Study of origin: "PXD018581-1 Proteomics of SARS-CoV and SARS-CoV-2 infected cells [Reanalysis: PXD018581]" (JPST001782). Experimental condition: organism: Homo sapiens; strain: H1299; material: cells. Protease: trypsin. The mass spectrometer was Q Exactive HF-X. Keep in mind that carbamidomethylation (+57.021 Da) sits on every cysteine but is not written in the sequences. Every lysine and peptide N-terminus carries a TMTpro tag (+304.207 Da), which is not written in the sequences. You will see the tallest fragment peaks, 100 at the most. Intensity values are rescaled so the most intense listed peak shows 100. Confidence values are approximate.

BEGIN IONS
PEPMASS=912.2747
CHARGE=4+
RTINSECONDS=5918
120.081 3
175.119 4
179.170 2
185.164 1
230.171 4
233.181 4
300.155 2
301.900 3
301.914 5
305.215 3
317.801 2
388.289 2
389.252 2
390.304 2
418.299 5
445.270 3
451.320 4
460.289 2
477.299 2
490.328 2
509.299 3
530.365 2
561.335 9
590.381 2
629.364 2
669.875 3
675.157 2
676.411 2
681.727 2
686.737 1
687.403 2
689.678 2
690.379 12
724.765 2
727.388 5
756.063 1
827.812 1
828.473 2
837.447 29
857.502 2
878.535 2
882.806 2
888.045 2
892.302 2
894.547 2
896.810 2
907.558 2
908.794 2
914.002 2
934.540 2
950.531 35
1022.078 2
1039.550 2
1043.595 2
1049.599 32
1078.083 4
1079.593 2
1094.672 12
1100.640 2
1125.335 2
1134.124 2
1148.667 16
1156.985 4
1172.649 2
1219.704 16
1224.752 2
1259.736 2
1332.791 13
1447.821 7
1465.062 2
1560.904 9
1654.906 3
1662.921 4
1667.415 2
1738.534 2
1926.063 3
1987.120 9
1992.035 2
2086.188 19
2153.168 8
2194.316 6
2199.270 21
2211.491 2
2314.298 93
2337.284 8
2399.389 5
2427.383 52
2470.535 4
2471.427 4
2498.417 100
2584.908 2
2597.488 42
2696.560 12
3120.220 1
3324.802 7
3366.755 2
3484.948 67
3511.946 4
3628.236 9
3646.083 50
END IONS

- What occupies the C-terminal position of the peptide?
  The residue is arginine (R).

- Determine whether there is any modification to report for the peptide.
  No, none to report.

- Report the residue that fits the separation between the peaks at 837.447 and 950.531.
  It works out to 113.084, which fits leucine or isoleucine (L/I) (residue mass 113.084).

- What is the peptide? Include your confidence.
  {"IKEDEDDKTVLDLAVVLFETATLR": "very strong"}

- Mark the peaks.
  175.119	y1
389.252	y3
460.289	y4
561.335	y5
690.379	y6
837.447	y7
950.531	y8
1049.599	y9
1148.667	y10
1219.704	y11
1332.791	y12
1447.821	y13
1560.904	y14
418.299	b1
490.328	b3^2+
1094.672	b4
669.875	b6^2+
727.388	b7^2+
629.364	b8^3+
1987.120	b9
2086.188	b10
1043.595	b10^2+
2199.270	b11
2314.298	b12
2427.383	b13
2498.417	b14
2597.488	b15
2696.560	b16
934.540	b8-H2O^2+
390.304	a1
2399.389	a13
3646.083	prec
300.155	internal DLA
120.081	immonium F
305.215	intact tag

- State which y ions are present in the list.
  y1, y3, y4, y5, y6, y7, y8, y9, y10, y11, y12, y13 and y14.

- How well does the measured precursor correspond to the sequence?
  Compared with the calculated m/z (912.2747), the error amounts to 0.0 ppm.